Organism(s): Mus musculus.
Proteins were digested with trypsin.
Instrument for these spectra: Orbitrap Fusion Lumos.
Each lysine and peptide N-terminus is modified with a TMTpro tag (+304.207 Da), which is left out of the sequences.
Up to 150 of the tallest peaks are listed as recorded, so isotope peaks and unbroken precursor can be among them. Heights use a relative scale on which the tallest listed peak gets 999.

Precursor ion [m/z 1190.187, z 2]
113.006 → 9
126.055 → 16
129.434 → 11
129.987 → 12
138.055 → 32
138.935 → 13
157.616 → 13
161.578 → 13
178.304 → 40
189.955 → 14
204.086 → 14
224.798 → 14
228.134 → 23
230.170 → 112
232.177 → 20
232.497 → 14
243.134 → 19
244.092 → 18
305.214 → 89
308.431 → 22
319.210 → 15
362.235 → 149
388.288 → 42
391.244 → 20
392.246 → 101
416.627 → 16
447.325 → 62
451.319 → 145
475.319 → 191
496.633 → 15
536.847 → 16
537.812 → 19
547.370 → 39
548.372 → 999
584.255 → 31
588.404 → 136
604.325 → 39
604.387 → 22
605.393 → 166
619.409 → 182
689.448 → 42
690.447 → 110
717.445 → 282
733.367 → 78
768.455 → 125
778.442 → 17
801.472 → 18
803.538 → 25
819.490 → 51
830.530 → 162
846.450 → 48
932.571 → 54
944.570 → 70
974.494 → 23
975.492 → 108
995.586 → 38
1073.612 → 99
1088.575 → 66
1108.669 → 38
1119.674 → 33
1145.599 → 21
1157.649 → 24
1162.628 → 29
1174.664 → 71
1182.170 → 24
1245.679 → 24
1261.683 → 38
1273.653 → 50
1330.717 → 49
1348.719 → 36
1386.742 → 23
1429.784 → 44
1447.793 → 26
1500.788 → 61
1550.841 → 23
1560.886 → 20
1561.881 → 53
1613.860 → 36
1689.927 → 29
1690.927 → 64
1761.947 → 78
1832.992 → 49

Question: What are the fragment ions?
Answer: 228.134 int. IN, 243.134 int. LE, 244.092 int. NE, 305.214 tag ion, 362.235 b1, 447.325 a2, 451.319 y1, 475.319 b2, 548.372 y2, 588.404 b3, 619.409 y3, 689.448 a4, 690.447 y4, 717.445 b4, 801.472 y5-H2O, 819.490 y5, 830.530 b5, 932.571 y6, 944.570 b6, 1073.612 b7, 1174.664 b8, 1261.683 b9, 1330.717 b10-H2O, 1348.719 b10, 1429.784 b11-H2O, 1447.793 b11, 1560.886 b12, 1689.927 b13

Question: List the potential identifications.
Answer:
#1 GILEINETSSVLEAAPK [99%]

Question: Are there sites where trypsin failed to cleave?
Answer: Zero missed sites.

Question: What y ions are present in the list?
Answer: y1, y2, y3, y4, y5 and y6.